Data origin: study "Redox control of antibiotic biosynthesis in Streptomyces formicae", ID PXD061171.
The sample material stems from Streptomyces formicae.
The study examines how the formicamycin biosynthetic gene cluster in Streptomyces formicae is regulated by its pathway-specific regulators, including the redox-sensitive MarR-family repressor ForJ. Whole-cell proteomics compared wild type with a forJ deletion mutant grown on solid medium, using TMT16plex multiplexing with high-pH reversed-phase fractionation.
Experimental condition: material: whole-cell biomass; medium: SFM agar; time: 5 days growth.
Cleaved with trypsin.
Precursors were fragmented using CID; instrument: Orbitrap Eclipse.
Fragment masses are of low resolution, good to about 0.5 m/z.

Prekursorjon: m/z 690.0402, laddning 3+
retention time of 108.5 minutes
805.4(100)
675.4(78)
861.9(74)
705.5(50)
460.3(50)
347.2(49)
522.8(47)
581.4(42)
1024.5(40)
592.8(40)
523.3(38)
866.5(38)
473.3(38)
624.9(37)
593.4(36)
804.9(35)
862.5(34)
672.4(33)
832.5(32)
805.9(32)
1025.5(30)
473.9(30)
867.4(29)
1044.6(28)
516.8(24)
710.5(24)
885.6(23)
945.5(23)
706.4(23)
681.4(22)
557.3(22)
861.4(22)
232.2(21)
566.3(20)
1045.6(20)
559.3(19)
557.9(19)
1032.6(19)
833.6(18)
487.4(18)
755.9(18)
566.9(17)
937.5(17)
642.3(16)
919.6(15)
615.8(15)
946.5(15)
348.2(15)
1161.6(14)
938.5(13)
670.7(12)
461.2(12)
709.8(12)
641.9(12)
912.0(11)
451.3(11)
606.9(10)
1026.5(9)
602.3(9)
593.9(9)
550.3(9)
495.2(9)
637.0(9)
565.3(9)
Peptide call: [+304.2071]-GLLDELVSAC[+57.0215]FVLDGR
Assignment confidence: confident
Modifications: a TMTpro tag on the N-terminus and carbamidomethylation on C10
Chemical formula: C85[13C]7H151N21[15N]2O28S
Theoretical neutral mass: 2067.0995 Da
Error: -0.4 ppm
Bond coverage: 10 of 15
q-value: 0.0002
Taxon: Streptomyces formicae
Precursor neutral mass: 2067.099 Da
Fragment matches: 232.2 -> y2, 347.2 -> y3, 460.3 -> y4, 461.2 -> y4 13C, 557.3 -> b8-H2O++, 559.3 -> y5, 566.3 -> b8++, 592.8 -> b9-H2O++, 602.3 -> b9++, 706.4 -> y6, 755.9 -> b11++, 805.4 -> b12++, 832.5 -> b5, 833.6 -> b5 13C, 861.9 -> b13++, 866.5 -> y7, 937.5 -> y8, 938.5 -> y8 13C, 945.5 -> b6, 946.5 -> b6 13C, 1024.5 -> y9, 1025.5 -> y9 13C, 1044.6 -> b7, 1045.6 -> b7 13C